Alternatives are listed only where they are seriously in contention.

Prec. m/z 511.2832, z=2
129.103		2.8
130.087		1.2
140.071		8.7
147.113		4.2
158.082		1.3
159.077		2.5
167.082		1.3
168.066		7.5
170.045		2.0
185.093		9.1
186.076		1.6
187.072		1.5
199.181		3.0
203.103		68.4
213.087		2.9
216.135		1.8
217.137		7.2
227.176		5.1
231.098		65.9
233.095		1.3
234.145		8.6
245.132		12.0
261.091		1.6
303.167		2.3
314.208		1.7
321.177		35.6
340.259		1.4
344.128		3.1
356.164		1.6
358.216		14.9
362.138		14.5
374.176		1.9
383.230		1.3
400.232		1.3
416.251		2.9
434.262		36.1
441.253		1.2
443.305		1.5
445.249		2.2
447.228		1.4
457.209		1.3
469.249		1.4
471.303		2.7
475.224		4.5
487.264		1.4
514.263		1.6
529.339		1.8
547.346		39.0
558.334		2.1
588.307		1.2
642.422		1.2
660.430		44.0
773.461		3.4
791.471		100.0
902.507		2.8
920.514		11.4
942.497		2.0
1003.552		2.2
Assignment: TEMLIISSK [very strong, 99%]
Modified residues: none
Formula: C44H80N10O15S
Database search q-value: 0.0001
Protein's organism: Trichoplusia ni
Ions assigned:
129.103: y1-18
130.087: y1-17
147.113: y1
199.181: int(LI-28)
203.103: a2
213.087: b2-18
216.135: y2-18
217.137: int(ML-28)
227.176: int(LI)
231.098: b2
233.095: int(EM-28)
234.145: y2
245.132: int(ML)
261.091: int(EM)
303.167: y3-18
314.208: int(IIS)
321.177: y3
340.259: int(LII)
344.128: b3-18
356.164: int(EML-18)
358.216: int(MLI)
362.138: b3
374.176: int(EML)
416.251: y4-18
434.262: y4
447.228: a4
457.209: b4-18
471.303: int(MLII)
475.224: b4
529.339: y5-18
547.346: y5
588.307: b5
642.422: y6-18
660.430: y6
773.461: y7-18
791.471: y7
902.507: y8-18
920.514: y8

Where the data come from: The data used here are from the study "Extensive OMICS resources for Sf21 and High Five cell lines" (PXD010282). Species listed for the study: Spodoptera frugiperda and Trichoplusia ni. Sample details: strain: High Five; material: cells; extract: tryptic peptides, high pH reversed-phase prefractionated; method: MaxQuant Andromeda peak list, HCD FTMS. The protease here was trypsin. Fragment peaks have been charge-reduced to 1+ wherever their charge could be determined.